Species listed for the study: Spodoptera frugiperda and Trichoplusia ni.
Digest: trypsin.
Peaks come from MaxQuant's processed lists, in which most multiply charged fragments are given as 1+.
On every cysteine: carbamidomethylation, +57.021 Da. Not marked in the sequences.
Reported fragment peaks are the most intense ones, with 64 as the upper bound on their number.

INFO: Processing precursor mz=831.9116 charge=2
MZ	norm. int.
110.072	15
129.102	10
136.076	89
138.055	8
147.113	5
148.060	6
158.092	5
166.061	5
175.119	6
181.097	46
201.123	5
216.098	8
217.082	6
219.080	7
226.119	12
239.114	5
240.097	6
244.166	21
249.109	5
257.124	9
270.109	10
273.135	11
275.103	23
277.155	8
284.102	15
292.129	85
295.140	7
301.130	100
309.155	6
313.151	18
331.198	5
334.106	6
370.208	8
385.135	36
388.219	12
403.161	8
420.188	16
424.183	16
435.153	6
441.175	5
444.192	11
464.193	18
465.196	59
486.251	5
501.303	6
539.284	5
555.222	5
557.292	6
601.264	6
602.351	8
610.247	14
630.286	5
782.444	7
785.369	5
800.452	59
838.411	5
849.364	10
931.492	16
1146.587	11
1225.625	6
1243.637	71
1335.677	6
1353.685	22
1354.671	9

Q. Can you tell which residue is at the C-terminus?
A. Lysine, symbol K.

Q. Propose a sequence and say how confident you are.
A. YQQPSQMPTTIGSPK
P(correct): 0.99

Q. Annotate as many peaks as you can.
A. 136.076 -> imm(Y), 292.129 -> b2, 1243.637 -> y12, 800.452 -> y8, 275.103 -> b2-17, 1353.685 -> y13-18, 244.166 -> y2, 313.151 -> QPS internal, 931.492 -> y9, 420.188 -> b3, 226.119 -> QP internal, 388.219 -> y4, 1146.587 -> y11, 444.192 -> PSQM internal, 129.102 -> y1-18, 1354.671 -> y13-17, 257.124 -> QQ internal, 370.208 -> y4-18, 216.098 -> SQ internal, 602.351 -> y6, 403.161 -> b3-17, 295.140 -> QPS-18 internal, 782.444 -> y8-18, 501.303 -> y5, 1225.625 -> y12-18, 557.292 -> PTTIGS internal, 147.113 -> y1, 331.198 -> y3

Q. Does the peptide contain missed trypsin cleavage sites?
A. Zero.

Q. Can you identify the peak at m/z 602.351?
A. mz=602.351; ion=y6; description=the last 6 residues (TIGSPK), charge 1+

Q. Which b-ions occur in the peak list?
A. b2 and b3.